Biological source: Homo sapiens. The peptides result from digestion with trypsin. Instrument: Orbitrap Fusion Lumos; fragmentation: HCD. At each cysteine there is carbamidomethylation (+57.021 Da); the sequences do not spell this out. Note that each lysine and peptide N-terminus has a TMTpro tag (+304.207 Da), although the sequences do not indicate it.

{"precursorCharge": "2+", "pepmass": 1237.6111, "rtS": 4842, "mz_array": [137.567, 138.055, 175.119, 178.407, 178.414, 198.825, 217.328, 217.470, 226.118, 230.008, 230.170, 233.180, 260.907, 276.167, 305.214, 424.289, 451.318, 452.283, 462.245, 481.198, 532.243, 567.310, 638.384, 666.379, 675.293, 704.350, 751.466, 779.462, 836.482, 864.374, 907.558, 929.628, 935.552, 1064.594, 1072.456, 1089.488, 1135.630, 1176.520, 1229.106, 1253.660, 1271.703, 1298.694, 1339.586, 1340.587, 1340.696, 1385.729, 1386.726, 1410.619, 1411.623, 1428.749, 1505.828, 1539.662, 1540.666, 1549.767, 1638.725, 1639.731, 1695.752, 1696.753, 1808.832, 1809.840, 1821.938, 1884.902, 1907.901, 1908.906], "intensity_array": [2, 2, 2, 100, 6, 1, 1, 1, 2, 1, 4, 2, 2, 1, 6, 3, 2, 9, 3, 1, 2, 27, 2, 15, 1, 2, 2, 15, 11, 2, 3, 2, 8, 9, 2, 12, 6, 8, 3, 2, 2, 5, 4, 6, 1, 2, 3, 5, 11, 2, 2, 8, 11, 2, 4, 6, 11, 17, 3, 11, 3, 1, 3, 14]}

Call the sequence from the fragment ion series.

The precursor m/z of 1237.6111 at charge 2+ translates to a neutral mass of 2473.208 Da.

For the y series, read from the C-terminus and start from water plus a proton (19.018):
y1 175.119: +156.101 = R
y2 276.167: +101.048 = T
y3 462.245: +186.078 = W
y5 704.350: +242.105 = a gap, perhaps N + Q
y6 864.374: +160.024 = C(+57.02)
y8 1089.488: +225.114 = a gap, perhaps P + Q
y9 1176.520: +87.032 = S
y10 1339.586: +163.066 = Y
y11 1410.619: +71.033 = A
y12 1539.662: +129.043 = E
y13 1638.725: +99.063 = V
y14 1695.752: +57.027 = G
y15 1808.832: +113.080 = L/I
y16 1907.901: +99.069 = V
Remaining mass between the last y ion and MH+: 566.31 = a gap, perhaps D + F, after taking off the terminal +304.21

Stepping through the b ions from the N-terminus, beginning from a proton (1.007):
b1 452.283: +451.276 = F with the terminal +304.21
b2 567.310: +115.027 = D
b3 666.379: +99.069 = V
b4 779.462: +113.083 = L/I
b5 836.482: +57.020 = G
b6 935.552: +99.070 = V
b7 1064.594: +129.042 = E
b8 1135.630: +71.036 = A
b9 1298.694: +163.064 = Y
b10 1385.729: +87.035 = S
b? 1884.902: +499.173 = a stretch that the mass alone does not identify

Joining the ladders at b 1884.902 and y 704.350: 114.03 = N
Joining the ladders at b 1884.902 and y 462.245: 128.08 = Q

Combined: FDVLGVEAYS(225.114 Da)CNQWTR. These steps give only the mass of each gap. L stands for leucine or isoleucine, which have the same mass.

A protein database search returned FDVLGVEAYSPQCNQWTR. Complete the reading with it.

225.114: PQ, 225.111 by calculation
Its calculated mass is 2473.202 Da, and the precursor gives 2473.208.

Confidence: 99%
Explained peaks: 175.119 -> y_1 | 276.167 -> y_2 | 462.245 -> y_3 | 704.350 -> y_5 | 864.374 -> y_6 | 1089.488 -> y_8 | 1176.520 -> y_9 | 1339.586 -> y_10 | 1410.619 -> y_11 | 1539.662 -> y_12 | 1638.725 -> y_13 | 1695.752 -> y_14 | 1808.832 -> y_15 | 1907.901 -> y_16 | 452.283 -> b_1 | 567.310 -> b_2 | 666.379 -> b_3 | 779.462 -> b_4 | 836.482 -> b_5 | 935.552 -> b_6 | 1064.594 -> b_7 | 1135.630 -> b_8 | 1298.694 -> b_9 | 1385.729 -> b_10 | 1884.902 -> b_14 | 1072.456 -> y_8-NH3 | 424.289 -> a_1 | 638.384 -> a_3 | 751.466 -> a_4 | 907.558 -> a_6 | 226.118 -> int PQ | 305.214 -> cleaved tag | 1340.587 -> y_10 isotope | 1386.726 -> b_10 isotope | 1540.666 -> y_12 isotope | 1639.731 -> y_13 isotope | 1696.753 -> y_14 isotope